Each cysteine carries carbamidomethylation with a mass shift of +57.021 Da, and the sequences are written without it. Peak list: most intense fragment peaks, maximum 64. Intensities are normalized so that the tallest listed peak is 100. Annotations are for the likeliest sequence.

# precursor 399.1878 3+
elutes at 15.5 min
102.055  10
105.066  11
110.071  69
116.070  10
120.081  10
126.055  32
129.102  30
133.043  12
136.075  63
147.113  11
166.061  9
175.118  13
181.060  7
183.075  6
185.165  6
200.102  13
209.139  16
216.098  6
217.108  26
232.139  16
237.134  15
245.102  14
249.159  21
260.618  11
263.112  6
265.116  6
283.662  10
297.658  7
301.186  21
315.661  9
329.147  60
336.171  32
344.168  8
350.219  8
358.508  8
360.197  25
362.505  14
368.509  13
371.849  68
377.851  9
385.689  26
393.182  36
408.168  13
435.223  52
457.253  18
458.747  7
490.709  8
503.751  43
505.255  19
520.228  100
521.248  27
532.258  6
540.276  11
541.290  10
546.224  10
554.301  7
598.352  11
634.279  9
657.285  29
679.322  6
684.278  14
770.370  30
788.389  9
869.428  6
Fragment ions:
| m/z | ion |
|---|---|
| 110.071 | imm. H |
| 133.043 | imm. C(cam) |
| 175.118 | y(1) |
| 209.139 | int(HV-CO) |
| 232.139 | y(2) |
| 237.134 | int(HV) |
| 260.618 | y(4)^2 |
| 263.112 | b(2)-CH4SO |
| 329.147 | y(5)^2 |
| 336.171 | y(8)^3 |
| 350.219 | int(HVL) |
| 360.197 | y(3) |
| 377.851 | p-CH4SO^3 |
| 385.689 | y(6)^2 |
| 393.182 | p-H2O^3 |
| 408.168 | b(3)-H2O |
| 435.223 | y(7)^2 |
| 503.751 | y(8)^2 |
| 520.228 | y(4) |
| 521.248 | b(4)-H2O |
| 657.285 | y(5) |
| 770.370 | y(6) |
Call: (ac)-M(ox)HVLHCQGR [secure]
PTMs: acetylation on the N-terminus and oxidation on M1
Matched intensity: 52%
Protein match: Complement component C7 (C7, P10643)
Residues: 745-753
Protein's organism: Homo sapiens
Measured neutral mass: 1194.542 Da
Order not shown by the fragments: none

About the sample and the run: Taxonomy: Homo sapiens. The sample was digested using trypsin. Fragmentation | HCD.